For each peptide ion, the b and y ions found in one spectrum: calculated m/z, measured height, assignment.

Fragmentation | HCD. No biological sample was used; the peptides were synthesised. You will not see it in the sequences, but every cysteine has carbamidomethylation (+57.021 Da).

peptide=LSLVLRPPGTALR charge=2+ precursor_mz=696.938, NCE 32
> 175.1190 [52] "y1+"
> 201.1234 [12] "b2+"
> 288.2030 [2] "y2+"
> 314.2074 [14] "b3+"
> 356.2110 [7] "y7++"
> 359.2401 [1] "y3+"
> 413.2758 [16] "b4+"
> 434.2616 [3] "y8++"
> 490.8036 [4] "y9++"
> 517.3093 [2] "y5+"
> 526.3599 [2] "b5+"
> 540.3378 [2] "y10++"
> 553.3400 [2] "b11++"
> 596.8799 [5] "y11++"
> 614.3621 [5] "y6+"
> 640.3959 [4] "y12++"
> 682.4610 [42] "b6+"
> 711.4148 [100] "y7+"
> 933.5880 [1] "b9+"
> 1034.6357 [2] "b10+"
> 1105.6729 [8] "b11+"
> 1218.7568 [20] "b12+"

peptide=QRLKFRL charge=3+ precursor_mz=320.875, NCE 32
> 132.1019 [6] "y1+"
> 285.1670 [15] "b2+"
> 288.2030 [24] "y2+"
> 398.2510 [19] "b3+"
> 415.2614 [6] "b6++"
> 416.7794 [7] "y6++"
> 435.2714 [100] "y3+"
> 563.3664 [26] "y4+"
> 673.4144 [4] "b5+"
> 676.4504 [6] "y5+"

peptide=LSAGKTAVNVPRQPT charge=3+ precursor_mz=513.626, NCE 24
> 201.1234 [23] "b2+"
> 217.1183 [9] "y2+"
> 299.6690 [33] "y5++"
> 349.2032 [3] "y6++"
> 364.7187 [2] "b8++"
> 421.7402 [28] "b9++"
> 457.2769 [9] "b5+"
> 471.2744 [9] "b10++"
> 501.2780 [2] "y4+"
> 598.3307 [100] "y5+"
> 605.8488 [1] "y11++"
> 629.3617 [3] "b7+"
> 634.3595 [6] "y12++"
> 661.8806 [10] "b13++"
> 669.8781 [30] "y13++"
> 697.3992 [4] "y6+"
> 713.3940 [27] "y14++"
> 728.4301 [5] "b8+"
> 811.4421 [6] "y7+"
> 842.4730 [20] "b9+"
> 941.5414 [3] "b10+"

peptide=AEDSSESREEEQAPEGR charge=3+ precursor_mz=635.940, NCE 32
> 175.1190 [2] "y1+"
> 201.0870 [26] "b2+"
> 229.6215 [7] "y4++"
> 232.1404 [8] "y2+"
> 316.1139 [8] "b3+"
> 403.1460 [2] "b4+"
> 458.2358 [24] "y4+"
> 529.2729 [12] "y5+"
> 600.7838 [2] "y10++"
> 625.2444 [2] "b11++"
> 644.2998 [16] "y11++"
> 657.3315 [5] "y6+"
> 708.8211 [11] "y12++"
> 752.3372 [22] "y13++"
> 786.3741 [5] "y7+"
> 795.8531 [42] "y14++"
> 853.3666 [100] "y15++"
> 915.4166 [1] "y8+"
> 917.8879 [6] "y16++"
> 1044.4592 [1] "y9+"
> 1120.4388 [2] "b10+"
> 1249.4814 [3] "b11+"
> 1448.5771 [1] "b13+"

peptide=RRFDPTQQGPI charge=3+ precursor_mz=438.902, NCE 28
> 132.1019 [2] "y1+"
> 229.1547 [31] "y2+"
> 286.1761 [5] "y3+"
> 288.1561 [14] "b4++"
> 313.2095 [1] "b2+"
> 387.2063 [6] "b6++"
> 451.2356 [28] "b7++"
> 515.2649 [24] "b8++"
> 543.7756 [100] "b9++"
> 575.3049 [14] "b4+"
> 592.3020 [1] "b10++"

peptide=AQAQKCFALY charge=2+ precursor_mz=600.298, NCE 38
> 136.0737 [60] "imm Y"
> 182.0812 [61] "y1+"
> 200.1030 [100] "b2+"
> 271.1401 [27] "b3+"
> 295.1652 [29] "y2+"
> 344.1658 [5] "b6++"
> 399.1987 [13] "b4+"
> 417.7000 [2] "b7++"
> 453.2185 [1] "b8++"
> 465.2311 [2] "y7++"
> 527.2936 [6] "b5+"
> 687.3243 [21] "b6+"
> 801.3964 [5] "y6+"
> 834.3927 [14] "b7+"
> 905.4298 [16] "b8+"
> 1000.4921 [2] "y8+"

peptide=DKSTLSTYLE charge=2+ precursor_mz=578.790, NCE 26
> 148.0604 [91] "y1+"
> 244.1292 [7] "b2+"
> 261.1445 [84] "y2+"
> 331.1612 [3] "b3+"
> 424.2078 [13] "y3+"
> 432.2089 [5] "b4+"
> 448.7216 [10] "b8++"
> 505.2637 [6] "b9++"
> 525.2555 [4] "y4+"
> 545.2930 [24] "b5+"
> 612.2875 [9] "y5+"
> 632.3250 [10] "b6+"
> 725.3716 [2] "y6+"
> 733.3727 [32] "b7+"
> 826.4193 [2] "y7+"
> 896.4360 [100] "b8+"
> 1009.5201 [43] "b9+"

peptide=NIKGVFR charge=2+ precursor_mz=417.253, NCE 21
> 175.1190 [4] "y1+"
> 228.1343 [29] "b2+"
> 303.6897 [36] "y5++"
> 322.1874 [4] "y2+"
> 356.2292 [2] "b3+"
> 360.2318 [15] "y6++"
> 413.2507 [1] "b4+"
> 421.2558 [4] "y3+"
> 478.2773 [69] "y4+"
> 512.3191 [1] "b5+"
> 606.3722 [100] "y5+"
> 659.3875 [2] "b6+"
> 719.4563 [2] "y6+"

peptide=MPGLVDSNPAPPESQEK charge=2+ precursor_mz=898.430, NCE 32
> 147.1128 [2] "y1+"
> 229.1005 [5] "b2+"
> 276.1554 [3] "y2+"
> 286.1220 [11] "b3+"
> 399.2061 [8] "b4+"
> 404.2140 [2] "y3+"
> 491.2460 [9] "y4+"
> 498.2745 [5] "b5+"
> 613.3014 [5] "b6+"
> 620.2886 [2] "y5+"
> 699.3308 [1] "y13++"
> 700.3334 [2] "b7+"
> 717.3414 [11] "y6+"
> 814.3941 [100] "y7+"
> 832.9099 [5] "y16++"
> 885.4312 [5] "y8+"
> 982.4840 [35] "y9+"
> 1079.5190 [1] "b11+"
> 1096.5270 [5] "y10+"
> 1183.5590 [6] "y11+"
> 1298.5859 [10] "y12+"
> 1397.6543 [6] "y13+"
> 1567.7599 [3] "y15+"

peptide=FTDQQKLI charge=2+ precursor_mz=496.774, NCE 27
> 132.1019 [49] "y1+"
> 245.1860 [24] "y2+"
> 249.1234 [60] "b2+"
> 364.1503 [7] "b3+"
> 372.7162 [3] "y6++"
> 373.2809 [24] "y3+"
> 374.6848 [11] "b6++"
> 423.2400 [7] "y7++"
> 431.2269 [14] "b7++"
> 492.2089 [11] "b4+"
> 501.3395 [13] "y4+"
> 620.2675 [29] "b5+"
> 629.3981 [16] "y5+"
> 744.4250 [100] "y6+"
> 748.3624 [40] "b6+"
> 845.4727 [53] "y7+"
> 861.4465 [54] "b7+"